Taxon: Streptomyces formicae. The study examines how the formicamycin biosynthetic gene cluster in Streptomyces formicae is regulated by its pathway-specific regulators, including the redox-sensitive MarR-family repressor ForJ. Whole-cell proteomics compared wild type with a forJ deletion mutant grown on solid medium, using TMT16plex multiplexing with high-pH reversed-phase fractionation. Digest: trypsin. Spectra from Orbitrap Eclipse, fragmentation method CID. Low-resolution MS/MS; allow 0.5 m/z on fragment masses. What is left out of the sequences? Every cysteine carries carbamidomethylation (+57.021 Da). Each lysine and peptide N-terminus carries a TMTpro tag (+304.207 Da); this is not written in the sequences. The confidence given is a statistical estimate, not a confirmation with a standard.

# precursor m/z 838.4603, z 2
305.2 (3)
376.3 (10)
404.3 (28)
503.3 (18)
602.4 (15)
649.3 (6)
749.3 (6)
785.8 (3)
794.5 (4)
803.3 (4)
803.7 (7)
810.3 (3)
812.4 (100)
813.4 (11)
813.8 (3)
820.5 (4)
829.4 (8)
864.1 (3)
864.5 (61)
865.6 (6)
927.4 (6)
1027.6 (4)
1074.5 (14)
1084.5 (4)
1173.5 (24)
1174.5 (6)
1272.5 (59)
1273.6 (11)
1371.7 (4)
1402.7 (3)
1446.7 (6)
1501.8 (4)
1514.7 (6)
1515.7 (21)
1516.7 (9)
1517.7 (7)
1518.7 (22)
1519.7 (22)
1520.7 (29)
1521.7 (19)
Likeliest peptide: VVVFDYGFGNVR [almost certain]
PTMs: only the fixed ones; Formula: C73[13C]7H119N17[15N]2O20; Bonds covered: 9 of 11; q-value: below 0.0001; From protein: Imidazole glycerol phosphate synthase subunit HisH (hisH, A0A291Q6A9); Location: 7-18; Protein's organism: Streptomyces formicae; Neutral mass: 1674.906 Da; Residues the ladder does not order: F8-N10
Peak assignments: a(1) = 376.3, b(1) = 404.3, b(2) = 503.3, b(3) = 602.4, y(6) = 649.3, b(4) = 749.3, y(7) = 812.4, y(7) iso1 = 813.4, parent-18^2 = 829.4, b(5) = 864.5, b(5) iso1 = 865.6, y(8) = 927.4, b(6) = 1027.6, y(9) = 1074.5, b(7) = 1084.5, y(10) = 1173.5, y(10) iso1 = 1174.5, y(11) = 1272.5, y(11) iso1 = 1273.6, b(10) = 1402.7, b(11) = 1501.8